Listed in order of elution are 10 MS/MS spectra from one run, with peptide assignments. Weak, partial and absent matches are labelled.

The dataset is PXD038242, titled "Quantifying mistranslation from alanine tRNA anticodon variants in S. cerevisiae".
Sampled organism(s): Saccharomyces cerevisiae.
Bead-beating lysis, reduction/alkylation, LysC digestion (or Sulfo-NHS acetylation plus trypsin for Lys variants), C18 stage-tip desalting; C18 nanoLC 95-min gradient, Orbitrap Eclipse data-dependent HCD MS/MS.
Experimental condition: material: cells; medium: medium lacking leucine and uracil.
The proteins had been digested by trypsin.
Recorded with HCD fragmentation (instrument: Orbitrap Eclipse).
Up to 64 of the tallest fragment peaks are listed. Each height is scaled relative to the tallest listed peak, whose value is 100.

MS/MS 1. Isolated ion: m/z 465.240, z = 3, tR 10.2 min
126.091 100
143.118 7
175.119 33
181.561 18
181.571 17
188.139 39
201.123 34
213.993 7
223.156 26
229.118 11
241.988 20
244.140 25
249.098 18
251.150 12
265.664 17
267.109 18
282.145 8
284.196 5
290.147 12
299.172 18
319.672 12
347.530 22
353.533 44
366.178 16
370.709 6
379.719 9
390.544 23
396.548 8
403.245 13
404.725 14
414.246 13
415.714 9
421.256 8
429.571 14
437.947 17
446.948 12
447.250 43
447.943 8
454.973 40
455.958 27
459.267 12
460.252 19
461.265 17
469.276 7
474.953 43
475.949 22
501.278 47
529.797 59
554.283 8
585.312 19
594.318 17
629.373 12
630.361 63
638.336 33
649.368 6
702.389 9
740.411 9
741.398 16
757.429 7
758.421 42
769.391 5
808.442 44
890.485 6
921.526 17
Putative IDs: no confident match

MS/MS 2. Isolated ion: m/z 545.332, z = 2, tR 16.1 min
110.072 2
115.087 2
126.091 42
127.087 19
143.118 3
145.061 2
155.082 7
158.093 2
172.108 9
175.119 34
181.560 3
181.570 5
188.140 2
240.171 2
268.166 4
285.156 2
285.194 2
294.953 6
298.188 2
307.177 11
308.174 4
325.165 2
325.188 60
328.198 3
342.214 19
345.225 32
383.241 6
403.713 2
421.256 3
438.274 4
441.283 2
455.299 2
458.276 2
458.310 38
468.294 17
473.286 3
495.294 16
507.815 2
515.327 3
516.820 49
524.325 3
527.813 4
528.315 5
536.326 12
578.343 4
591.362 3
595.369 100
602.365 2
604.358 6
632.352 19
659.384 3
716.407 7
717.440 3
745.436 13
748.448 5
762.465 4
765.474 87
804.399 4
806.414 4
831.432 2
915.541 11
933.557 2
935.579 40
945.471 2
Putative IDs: unknown

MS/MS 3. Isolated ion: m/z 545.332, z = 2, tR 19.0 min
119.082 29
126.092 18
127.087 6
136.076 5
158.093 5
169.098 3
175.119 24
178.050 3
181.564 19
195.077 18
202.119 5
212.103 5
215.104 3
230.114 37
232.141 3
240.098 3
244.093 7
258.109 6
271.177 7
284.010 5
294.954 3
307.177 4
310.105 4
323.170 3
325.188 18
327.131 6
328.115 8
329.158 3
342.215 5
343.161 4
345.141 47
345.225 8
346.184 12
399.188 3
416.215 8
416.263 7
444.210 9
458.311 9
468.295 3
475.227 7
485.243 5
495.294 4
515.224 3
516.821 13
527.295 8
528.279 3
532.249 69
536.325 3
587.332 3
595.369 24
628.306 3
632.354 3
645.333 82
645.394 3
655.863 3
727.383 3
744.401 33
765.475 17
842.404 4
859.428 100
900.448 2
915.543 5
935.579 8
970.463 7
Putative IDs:
1) K[Acetyl]VPGAIHLGR (confidence 25%)
Peak labels:
m/z 175.119: y1
m/z 232.141: y2
m/z 345.225: y3
m/z 595.369: y5
m/z 495.294: b5
m/z 915.543: b9
m/z 158.093: y1-NH3
m/z 536.325: parent-H2O 2+
m/z 126.092: Imm-K(ac)-NH3
Probably co-isolated: TQDVLGENGR/2 at m/z 544.77, with b2 230.114, b3 345.141, y3 346.184, b4 444.210, y4 475.227, y5 532.249, y6 645.333, y7 744.401, y8 859.428

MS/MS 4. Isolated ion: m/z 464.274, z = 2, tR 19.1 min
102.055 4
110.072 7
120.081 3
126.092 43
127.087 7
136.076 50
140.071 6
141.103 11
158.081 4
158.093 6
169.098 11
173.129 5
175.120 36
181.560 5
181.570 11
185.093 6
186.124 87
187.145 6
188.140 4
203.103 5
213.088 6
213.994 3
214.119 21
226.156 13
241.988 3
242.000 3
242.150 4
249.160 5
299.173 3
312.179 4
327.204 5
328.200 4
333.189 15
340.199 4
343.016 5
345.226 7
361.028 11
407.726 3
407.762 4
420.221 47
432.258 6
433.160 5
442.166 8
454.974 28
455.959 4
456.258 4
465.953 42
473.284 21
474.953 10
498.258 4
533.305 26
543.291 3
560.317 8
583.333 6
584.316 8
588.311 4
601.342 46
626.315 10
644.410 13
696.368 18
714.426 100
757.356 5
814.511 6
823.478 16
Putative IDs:
1) NVLQQK[Acetyl]R (confidence 90%)
Peak labels:
m/z 175.120: y1
m/z 345.226: y2
m/z 473.284: y3
m/z 601.342: y4
m/z 714.426: y5
m/z 214.119: b2
m/z 327.204: b3
m/z 158.093: y1-NH3
m/z 328.200: y2-NH3
m/z 456.258: y3-NH3
m/z 583.333: y4-H2O
m/z 584.316: y4-NH3
m/z 186.124: a2
m/z 126.092: Imm-K(ac)-NH3
Probably co-isolated: ETYLSGTR/2 at m/z 463.73, with y3 333.189, y4 420.221, y5 533.305, y6 696.368

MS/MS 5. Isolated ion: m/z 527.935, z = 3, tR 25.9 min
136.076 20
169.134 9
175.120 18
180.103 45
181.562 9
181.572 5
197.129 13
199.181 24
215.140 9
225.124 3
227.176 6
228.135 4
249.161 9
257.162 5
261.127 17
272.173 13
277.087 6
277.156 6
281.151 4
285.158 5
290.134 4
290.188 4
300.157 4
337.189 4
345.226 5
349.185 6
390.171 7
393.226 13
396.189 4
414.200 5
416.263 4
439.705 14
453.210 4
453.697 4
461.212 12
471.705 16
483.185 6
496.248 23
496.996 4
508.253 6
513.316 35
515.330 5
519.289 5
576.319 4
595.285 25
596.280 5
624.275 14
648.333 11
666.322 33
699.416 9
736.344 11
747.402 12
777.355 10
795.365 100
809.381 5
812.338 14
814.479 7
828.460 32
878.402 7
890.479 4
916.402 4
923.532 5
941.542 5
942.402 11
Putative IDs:
1) TDEHIDSTK[Acetyl]PLQR (confidence 55%)
Peak labels:
m/z 175.120: y1
m/z 416.263: y3
m/z 513.316: y4
m/z 257.162: y4 2+
m/z 483.185: b4
Probably co-isolated: LM[Oxidation]EASDAFR/2 at m/z 528.25, with b2 261.127, b3 390.171, y3 393.226, y4 508.253, y5 595.285, y6 666.322, y7 795.365, y8 942.402

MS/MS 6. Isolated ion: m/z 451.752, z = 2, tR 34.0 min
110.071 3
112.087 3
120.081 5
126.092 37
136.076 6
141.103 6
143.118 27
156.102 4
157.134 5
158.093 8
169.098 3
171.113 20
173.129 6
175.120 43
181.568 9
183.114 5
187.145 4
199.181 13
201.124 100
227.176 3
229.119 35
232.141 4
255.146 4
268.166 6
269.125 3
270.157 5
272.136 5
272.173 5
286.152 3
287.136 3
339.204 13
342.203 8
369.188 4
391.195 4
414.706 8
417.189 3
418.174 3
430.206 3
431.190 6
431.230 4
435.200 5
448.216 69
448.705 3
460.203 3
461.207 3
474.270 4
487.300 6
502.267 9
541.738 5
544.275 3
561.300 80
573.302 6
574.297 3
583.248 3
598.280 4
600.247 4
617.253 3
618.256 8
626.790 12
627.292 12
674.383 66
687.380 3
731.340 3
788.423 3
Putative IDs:
1) DIIIGSER (confidence 90%)
Peak labels:
m/z 175.120: y1
m/z 391.195: y3
m/z 448.216: y4
m/z 561.300: y5
m/z 674.383: y6
m/z 229.119: b2
m/z 342.203: b3
m/z 158.093: y1-NH3
m/z 286.152: y2-H2O
m/z 287.136: y2-NH3
m/z 430.206: y4-H2O
m/z 431.190: y4-NH3
m/z 544.275: y5-NH3
m/z 201.124: a2
m/z 143.118: internal IG-CO
m/z 171.113: internal IG
m/z 199.181: internal II-CO
m/z 227.176: internal II
m/z 112.087: Imm-R-NH3

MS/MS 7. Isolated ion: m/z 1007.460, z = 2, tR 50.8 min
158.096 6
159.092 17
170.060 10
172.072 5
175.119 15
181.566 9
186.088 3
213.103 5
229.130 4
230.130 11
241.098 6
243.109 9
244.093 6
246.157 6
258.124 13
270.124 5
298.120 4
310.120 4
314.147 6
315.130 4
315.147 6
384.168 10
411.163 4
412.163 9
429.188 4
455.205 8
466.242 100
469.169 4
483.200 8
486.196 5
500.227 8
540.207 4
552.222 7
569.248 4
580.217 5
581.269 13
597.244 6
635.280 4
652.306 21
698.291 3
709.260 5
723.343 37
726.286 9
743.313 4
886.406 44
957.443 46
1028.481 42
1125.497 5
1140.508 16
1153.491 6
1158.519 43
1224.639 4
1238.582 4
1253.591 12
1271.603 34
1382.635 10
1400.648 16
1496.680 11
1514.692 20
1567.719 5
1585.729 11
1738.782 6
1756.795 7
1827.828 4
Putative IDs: unidentified

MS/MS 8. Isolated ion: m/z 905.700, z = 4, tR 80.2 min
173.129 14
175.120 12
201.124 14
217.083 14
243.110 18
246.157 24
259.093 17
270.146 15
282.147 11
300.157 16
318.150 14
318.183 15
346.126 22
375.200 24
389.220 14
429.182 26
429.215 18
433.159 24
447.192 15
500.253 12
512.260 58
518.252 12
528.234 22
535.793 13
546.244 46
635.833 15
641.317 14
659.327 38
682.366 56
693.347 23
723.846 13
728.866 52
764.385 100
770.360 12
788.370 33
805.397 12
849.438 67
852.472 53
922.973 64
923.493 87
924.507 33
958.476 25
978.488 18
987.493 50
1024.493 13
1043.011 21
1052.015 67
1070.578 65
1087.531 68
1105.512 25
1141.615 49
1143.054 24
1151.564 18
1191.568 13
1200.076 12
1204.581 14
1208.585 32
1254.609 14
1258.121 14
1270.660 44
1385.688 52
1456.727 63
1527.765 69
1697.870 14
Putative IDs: unidentified

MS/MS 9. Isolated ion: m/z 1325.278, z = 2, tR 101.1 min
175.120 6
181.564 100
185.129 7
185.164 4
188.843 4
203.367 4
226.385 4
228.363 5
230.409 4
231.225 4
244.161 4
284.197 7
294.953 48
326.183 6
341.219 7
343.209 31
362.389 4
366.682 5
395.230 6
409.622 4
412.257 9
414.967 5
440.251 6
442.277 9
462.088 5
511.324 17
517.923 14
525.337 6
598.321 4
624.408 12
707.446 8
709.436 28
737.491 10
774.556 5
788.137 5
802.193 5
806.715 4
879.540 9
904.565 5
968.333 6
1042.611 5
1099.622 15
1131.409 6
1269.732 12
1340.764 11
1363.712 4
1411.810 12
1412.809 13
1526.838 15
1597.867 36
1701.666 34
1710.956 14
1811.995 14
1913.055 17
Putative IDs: no reliable match

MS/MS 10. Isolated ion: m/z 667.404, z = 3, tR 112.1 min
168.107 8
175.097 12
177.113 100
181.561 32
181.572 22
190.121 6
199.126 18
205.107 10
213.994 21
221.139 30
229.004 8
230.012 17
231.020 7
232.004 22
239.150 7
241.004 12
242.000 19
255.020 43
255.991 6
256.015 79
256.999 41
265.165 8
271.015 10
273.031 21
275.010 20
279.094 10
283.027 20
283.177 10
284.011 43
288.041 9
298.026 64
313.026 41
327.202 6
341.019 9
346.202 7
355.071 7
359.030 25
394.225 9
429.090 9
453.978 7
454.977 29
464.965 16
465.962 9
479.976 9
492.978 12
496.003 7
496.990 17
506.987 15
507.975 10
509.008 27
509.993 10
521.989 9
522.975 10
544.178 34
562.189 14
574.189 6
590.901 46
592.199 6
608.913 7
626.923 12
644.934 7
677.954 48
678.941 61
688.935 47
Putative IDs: none found